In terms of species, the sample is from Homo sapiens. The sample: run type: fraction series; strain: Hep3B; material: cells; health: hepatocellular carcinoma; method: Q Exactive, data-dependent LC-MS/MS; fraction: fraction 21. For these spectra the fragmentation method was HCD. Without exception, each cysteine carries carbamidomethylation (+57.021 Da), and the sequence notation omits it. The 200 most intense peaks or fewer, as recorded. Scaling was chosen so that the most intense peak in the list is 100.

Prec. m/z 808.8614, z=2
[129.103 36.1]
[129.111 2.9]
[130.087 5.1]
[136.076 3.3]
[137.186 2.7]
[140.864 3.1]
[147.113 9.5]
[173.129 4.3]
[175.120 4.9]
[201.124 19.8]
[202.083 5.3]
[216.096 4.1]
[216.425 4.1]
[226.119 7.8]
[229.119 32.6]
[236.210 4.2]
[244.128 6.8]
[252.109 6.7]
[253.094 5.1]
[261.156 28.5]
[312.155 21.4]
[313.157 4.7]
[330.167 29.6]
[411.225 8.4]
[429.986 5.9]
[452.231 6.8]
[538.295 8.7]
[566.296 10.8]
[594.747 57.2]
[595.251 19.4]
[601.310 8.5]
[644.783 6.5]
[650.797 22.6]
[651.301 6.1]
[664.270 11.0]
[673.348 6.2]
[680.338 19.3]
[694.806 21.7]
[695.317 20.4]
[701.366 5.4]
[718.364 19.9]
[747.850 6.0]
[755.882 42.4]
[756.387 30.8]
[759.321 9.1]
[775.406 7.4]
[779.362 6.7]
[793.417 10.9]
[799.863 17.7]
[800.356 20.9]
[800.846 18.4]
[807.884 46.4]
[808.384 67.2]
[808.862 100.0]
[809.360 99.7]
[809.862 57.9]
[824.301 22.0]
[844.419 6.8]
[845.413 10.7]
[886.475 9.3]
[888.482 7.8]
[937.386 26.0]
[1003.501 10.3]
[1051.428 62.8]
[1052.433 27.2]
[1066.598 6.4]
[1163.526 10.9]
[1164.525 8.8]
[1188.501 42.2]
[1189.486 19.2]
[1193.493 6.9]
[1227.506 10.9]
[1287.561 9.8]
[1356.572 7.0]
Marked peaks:
  129.103 y1-H2O+
  130.087 y1-NH3+
  147.113 y1+
  201.124 a2+
  229.119 b2+
  244.128 y2-NH3+
  252.109 HN internal
  261.156 y2+
  312.155 b3-H2O+
  313.157 b3-H2O+ isotope
  330.167 b3+
  411.225 b4-H2O+
  538.295 a5+
  566.296 b5+
  594.747 y9++
  595.251 y9++ isotope
  664.270 y5+
  680.338 b6+
  694.806 y11++
  759.321 y12++
  775.406 b7-H2O+
  793.417 b7+
  799.863 precursor-H2O++
  800.356 precursor-NH3++
  808.862 precursor++
  809.360 precursor++ isotope
  809.862 precursor++ 2nd isotope
  824.301 y6+
  937.386 y7+
  1051.428 y8+
  1052.433 y8+ isotope
  1188.501 y9+
  1227.506 b10+
  1287.561 y10+
  1356.572 b11+
Sequence: VETVHNLCCNENK (0.99)
Mods: only the fixed ones
Bonds covered: 11 of 12
Protein: Negative elongation factor C/D (NELFCD, Q8IXH7)
Protein positions: 390-402